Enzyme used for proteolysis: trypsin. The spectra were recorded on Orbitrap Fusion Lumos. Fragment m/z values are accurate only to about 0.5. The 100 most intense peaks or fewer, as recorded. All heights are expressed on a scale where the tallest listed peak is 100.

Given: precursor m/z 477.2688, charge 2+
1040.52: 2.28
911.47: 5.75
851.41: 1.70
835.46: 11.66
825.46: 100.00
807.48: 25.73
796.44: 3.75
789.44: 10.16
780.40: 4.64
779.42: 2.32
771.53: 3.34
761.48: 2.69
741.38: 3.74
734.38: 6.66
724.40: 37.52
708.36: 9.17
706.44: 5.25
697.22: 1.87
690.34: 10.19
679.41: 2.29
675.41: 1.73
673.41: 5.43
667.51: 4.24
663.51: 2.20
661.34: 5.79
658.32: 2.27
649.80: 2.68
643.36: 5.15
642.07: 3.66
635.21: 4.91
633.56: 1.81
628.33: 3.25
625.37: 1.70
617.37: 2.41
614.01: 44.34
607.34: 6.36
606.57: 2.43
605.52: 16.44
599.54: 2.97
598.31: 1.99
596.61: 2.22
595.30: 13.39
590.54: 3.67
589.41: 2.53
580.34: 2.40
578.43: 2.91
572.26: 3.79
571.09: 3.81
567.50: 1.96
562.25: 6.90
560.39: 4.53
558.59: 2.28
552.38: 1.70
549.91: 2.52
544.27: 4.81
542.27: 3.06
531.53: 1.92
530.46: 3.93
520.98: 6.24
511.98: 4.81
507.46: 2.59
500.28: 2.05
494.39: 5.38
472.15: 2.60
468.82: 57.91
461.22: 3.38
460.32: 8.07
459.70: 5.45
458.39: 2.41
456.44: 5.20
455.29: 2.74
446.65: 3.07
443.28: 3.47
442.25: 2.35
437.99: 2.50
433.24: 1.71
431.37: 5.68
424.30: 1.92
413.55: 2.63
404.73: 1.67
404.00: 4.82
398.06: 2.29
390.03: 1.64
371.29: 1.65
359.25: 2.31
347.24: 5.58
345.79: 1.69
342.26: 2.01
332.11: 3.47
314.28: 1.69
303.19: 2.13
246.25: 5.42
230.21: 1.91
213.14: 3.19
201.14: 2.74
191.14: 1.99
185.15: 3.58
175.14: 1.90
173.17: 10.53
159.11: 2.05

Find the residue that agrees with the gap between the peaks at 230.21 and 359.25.
The distance between the peaks is 129.04, which fits the residue mass of glutamate (E), 129.04.

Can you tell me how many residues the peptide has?
8 residues.

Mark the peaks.
213.14 [b2-NH3], 230.21 [b2], 246.25 [y2], 342.26 [b3-NH3], 347.24 [y3], 359.25 [b3], 442.25 [b4-H2O], 443.28 [b4-NH3], 460.32 [b4], 461.22 [b4 M+1], 494.39 [y4], 589.41 [b5-H2O], 595.30 [y5], 607.34 [b5], 690.34 [b6-H2O], 706.44 [y6-H2O], 708.36 [b6], 724.40 [y6], 789.44 [b7-H2O], 807.48 [b7], 825.46 [y7]

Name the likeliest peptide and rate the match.
KTETFTVK
Certainty: 0.99
Other contenders: n/a